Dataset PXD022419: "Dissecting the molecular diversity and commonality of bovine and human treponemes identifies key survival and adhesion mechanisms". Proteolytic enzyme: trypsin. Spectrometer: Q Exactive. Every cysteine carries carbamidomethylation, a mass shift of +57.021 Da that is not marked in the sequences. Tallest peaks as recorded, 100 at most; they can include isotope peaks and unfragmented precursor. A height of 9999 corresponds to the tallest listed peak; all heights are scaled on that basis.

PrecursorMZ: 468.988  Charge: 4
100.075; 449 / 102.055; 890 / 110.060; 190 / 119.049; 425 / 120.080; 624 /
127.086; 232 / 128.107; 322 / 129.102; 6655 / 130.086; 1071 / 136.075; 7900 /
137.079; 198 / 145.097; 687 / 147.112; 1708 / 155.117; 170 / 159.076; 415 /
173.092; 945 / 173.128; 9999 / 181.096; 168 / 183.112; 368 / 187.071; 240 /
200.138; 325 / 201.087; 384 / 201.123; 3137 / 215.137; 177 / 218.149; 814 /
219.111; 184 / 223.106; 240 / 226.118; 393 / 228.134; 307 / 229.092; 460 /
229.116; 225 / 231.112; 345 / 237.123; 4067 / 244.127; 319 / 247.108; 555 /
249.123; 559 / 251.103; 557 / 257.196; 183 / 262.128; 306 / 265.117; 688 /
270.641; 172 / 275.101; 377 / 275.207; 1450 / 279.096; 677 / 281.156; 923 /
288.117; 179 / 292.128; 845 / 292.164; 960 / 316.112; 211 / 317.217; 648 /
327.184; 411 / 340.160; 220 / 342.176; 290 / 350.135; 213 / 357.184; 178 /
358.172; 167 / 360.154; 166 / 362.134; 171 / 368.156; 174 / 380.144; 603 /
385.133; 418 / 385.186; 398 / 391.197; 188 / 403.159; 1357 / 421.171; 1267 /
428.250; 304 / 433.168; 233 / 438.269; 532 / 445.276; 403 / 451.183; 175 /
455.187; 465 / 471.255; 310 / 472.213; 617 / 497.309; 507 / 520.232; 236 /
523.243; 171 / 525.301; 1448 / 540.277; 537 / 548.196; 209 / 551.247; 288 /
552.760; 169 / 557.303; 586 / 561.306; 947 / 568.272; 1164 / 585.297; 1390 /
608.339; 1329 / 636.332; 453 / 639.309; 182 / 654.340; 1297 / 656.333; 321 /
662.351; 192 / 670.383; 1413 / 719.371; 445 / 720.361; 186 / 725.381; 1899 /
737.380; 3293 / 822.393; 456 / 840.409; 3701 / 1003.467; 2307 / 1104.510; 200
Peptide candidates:
#1 IDKNNLATYDAESYKK, 99%
Mods: none
Theoretical neutral mass: 1871.9265 Da
Intensity explained: 47%
Protein match: Treponemal membrane protein A (HMPREF9195_01440, A0AA87NPU8)
Protein positions: 129-144
Residues whose order the peaks leave open: I1-D2, K3-N4, L6-A7
Peaks accounted for:
- 147.112: y1
- 275.207: y2
- 438.269: y3
- 525.301: y4
- 654.340: y5
- 725.381: y6
- 840.409: y7
- 1003.467: y8
- 1104.510: y9
- 552.760: y9^2+
- 229.116: b2
- 471.255: b4
- 585.297: b5
- 129.102: y1-H2O
- 130.086: y1-NH3
- 257.196: y2-H2O
- 636.332: y5-H2O
- 822.393: y7-H2O
- 568.272: b5-NH3
- 201.123: a2
- 557.303: a5
- 288.117: internal-AES
- 316.112: internal-DAE
- 342.176: internal-NNL
- 350.135: internal-YDA
- 357.184: internal-KNN
- 358.172: internal-DKN
- 362.134: internal-TYD-H2O
- 380.144: internal-TYD
- 451.183: internal-ATYD
- 472.213: internal-DKNN
- 102.055: immonium E
- 136.075: immonium Y
- 137.079: immonium Y 13C
Probably co-isolated: SLEYQVAK (2+, m/z 469.25): y2 218.149, y3 317.217, y4 445.276, y5 608.339, y6 737.380